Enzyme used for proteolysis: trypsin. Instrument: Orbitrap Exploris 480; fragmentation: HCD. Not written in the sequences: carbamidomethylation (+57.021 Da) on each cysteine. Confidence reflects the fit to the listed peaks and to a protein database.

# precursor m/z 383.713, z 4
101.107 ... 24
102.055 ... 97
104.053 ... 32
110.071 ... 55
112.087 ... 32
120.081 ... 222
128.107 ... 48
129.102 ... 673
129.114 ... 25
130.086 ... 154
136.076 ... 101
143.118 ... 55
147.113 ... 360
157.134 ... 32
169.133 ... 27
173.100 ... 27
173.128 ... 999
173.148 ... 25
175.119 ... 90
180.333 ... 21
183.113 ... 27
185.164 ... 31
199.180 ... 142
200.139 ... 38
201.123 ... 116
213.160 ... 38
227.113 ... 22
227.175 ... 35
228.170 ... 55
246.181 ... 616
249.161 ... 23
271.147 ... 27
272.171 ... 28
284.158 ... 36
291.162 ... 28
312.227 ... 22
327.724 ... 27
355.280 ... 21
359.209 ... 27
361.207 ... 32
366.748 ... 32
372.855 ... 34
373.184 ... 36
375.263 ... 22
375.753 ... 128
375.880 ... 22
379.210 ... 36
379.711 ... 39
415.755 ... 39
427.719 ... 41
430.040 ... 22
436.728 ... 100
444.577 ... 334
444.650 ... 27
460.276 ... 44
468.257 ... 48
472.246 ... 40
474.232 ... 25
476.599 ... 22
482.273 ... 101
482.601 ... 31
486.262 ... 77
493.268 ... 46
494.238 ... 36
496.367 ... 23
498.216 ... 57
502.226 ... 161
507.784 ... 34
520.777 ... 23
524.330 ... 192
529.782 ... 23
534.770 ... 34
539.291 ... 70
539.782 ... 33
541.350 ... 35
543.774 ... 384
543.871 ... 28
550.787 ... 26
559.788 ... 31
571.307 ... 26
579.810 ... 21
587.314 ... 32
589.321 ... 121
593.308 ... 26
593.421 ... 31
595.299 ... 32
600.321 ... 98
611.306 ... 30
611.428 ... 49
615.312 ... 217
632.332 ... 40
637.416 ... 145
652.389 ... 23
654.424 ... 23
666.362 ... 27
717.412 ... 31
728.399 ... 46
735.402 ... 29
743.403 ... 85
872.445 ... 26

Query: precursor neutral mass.
That works out to 1530.823 Da: (m/z − 1.00728) × 4.

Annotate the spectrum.
147.113 y1
246.181 y2
361.207 y3
460.276 y4
589.321 y5
717.412 y6
359.209 y6²⁺
415.755 y7²⁺
666.362 y11²⁺
444.577 y11³⁺
482.273 y12³⁺
201.123 b2
129.102 y1-H2O
130.086 y1-NH3
228.170 y2-H2O
571.307 y5-H2O
183.113 b2-H2O
173.128 a2
379.210 precursor-H2O⁴⁺
373.184 int(SRE)
502.226 int(SREE)
101.107 Imm-K
102.055 Imm-E
112.087 Imm-R-NH3
129.114 Imm-R

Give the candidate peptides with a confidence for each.
* SLSREELKEVDVK: 99%

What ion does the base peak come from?
At m/z 173.128: a2, corresponding to the first 2 residues (SL), charge 1+, minus CO.

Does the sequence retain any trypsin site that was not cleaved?
The count is 2, after R4 and K8.